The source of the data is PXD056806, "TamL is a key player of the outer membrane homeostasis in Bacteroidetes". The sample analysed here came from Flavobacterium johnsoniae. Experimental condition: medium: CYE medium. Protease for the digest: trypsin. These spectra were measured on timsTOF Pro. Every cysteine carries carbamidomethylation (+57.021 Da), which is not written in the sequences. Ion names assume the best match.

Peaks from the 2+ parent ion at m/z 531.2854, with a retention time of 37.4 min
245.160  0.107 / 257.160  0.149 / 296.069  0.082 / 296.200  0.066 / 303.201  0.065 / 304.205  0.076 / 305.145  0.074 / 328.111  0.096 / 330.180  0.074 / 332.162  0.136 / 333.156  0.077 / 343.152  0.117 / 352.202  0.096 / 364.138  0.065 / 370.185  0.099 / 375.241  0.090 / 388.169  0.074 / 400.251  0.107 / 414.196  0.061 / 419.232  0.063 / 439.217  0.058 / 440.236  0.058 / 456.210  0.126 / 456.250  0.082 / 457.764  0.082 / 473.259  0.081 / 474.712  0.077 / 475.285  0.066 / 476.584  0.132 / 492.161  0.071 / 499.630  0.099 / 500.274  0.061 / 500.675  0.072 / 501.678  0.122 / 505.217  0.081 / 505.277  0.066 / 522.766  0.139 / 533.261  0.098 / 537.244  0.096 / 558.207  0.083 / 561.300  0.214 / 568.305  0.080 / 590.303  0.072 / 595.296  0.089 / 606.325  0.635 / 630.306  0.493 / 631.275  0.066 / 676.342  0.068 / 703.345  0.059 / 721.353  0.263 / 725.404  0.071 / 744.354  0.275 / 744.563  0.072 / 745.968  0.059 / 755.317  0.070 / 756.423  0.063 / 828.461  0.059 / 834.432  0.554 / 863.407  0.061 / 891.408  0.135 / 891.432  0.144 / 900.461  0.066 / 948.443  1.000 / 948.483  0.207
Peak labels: 606.325 y5, 721.353 y6 +D, 834.432 y7 +L, 948.483 y8 +N, 456.250 b4, 257.160 y2-H2O, 703.345 y6-H2O, 439.217 b4-NH3, 522.766 precursor-NH3++, 332.162 internal-PAY
Potential peptides:
1) LNLDPAYQK | firm, 99%
Mods: none | Formula: C48H76N12O15 | Calculated mass: 1060.5553 Da | Bonds covered: 4 of 8 | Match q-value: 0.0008 | Protein match: RagB/SusD domain protein (Fjoh_3944, A5FCW3) | Residues: 406-414 | Neutral mass: 1060.556 Da